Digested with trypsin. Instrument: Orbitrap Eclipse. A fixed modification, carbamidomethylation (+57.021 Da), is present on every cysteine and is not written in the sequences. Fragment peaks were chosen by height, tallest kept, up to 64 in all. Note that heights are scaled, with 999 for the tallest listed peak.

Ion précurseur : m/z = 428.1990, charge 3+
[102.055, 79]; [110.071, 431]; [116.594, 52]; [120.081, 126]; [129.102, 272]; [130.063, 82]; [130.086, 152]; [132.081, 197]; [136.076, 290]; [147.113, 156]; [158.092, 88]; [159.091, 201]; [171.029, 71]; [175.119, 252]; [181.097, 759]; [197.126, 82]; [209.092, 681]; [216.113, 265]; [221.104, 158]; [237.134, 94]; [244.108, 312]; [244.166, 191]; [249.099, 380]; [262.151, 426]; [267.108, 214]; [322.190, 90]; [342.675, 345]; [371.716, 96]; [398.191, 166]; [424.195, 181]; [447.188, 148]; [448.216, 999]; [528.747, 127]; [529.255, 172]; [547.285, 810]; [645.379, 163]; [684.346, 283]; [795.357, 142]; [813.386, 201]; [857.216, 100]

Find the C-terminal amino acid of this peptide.
Arginine, R.

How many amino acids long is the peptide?
Length: 11 residues.

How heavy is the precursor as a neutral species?
M = (m/z − 1.00728) × 3 = 1281.575 Da.

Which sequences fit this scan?
EPGWEHVGESR
Assignment confidence: 0.99
Other candidates: -

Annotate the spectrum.
| m/z | ion |
|---|---|
| 448.216 | y_4 |
| 547.285 | y_5 |
| 209.092 | b_2-H2O |
| 110.071 | Imm-H |
| 262.151 | y_2 |
| 249.099 | internal-EH-H2O |
| 342.675 | y_6²⁺ |
| 244.108 | internal-GW |
| 684.346 | y_6 |
| 216.113 | internal-GW-CO |
| 175.119 | y_1 |
| 267.108 | internal-EH |
| 813.386 | y_7 |
| 159.091 | Imm-W |
| 398.191 | y_7-H2O²⁺ |
| 528.747 | y_9²⁺ |
| 237.134 | internal-HV |
| 158.092 | y_1-NH3 |
| 102.055 | a_1 |

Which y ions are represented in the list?
y1, y2, y4, y5, y6, y7 and y9.

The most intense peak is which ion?
The peak at m/z 448.216 is y_4: the last 4 residues (GESR), charge 1+.

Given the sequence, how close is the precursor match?
We calculate m/z 428.1985, so the error is +1.1 ppm.